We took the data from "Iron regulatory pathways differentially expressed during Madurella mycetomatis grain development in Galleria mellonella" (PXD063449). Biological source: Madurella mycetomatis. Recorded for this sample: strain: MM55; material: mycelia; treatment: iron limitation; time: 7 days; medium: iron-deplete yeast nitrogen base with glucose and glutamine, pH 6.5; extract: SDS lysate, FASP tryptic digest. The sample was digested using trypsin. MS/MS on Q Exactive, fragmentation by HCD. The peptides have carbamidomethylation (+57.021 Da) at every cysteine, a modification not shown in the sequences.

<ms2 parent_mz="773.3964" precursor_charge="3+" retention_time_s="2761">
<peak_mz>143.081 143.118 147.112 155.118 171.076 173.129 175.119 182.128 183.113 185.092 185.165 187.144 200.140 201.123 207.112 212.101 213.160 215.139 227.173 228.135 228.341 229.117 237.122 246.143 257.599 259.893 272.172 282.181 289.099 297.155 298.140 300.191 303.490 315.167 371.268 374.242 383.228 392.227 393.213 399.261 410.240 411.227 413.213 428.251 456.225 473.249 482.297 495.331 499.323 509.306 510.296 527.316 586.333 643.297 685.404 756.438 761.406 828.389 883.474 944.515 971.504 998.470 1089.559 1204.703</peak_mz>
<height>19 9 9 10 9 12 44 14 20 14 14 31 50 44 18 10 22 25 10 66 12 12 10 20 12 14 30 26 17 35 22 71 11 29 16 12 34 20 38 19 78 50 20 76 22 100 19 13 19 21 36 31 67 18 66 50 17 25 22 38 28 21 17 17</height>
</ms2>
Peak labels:
| m/z | ion |
|---|---|
| 175.12 | y1+ +R |
| 473.25 | y4+ +PSN |
| 586.33 | y5+ +L |
| 685.40 | y6+ +V |
| 756.44 | y7+ +A |
| 944.52 | y9+ +ST |
| 971.50 | y19++ |
| 143.08 | b2+ +AA |
| 456.23 | y4-NH3+ |
| 212.10 | b3-H2O+ |
| 228.14 | internal GIG |
Assignment: AASFGIGRPSSIDDSTAVLPSNR, highly likely
Elemental formula: C98H160N30O35 | Calculated mass: 2317.1662 Da | Bond coverage: 8 of 22 | From protein: Altered inheritance of mitochondria protein 21 (MMYC01_207690, A0A175VXC8) | Organism: Madurella mycetomatis | Order taken from the database: S3-F4, G5-D14, S15-T16, P20-N22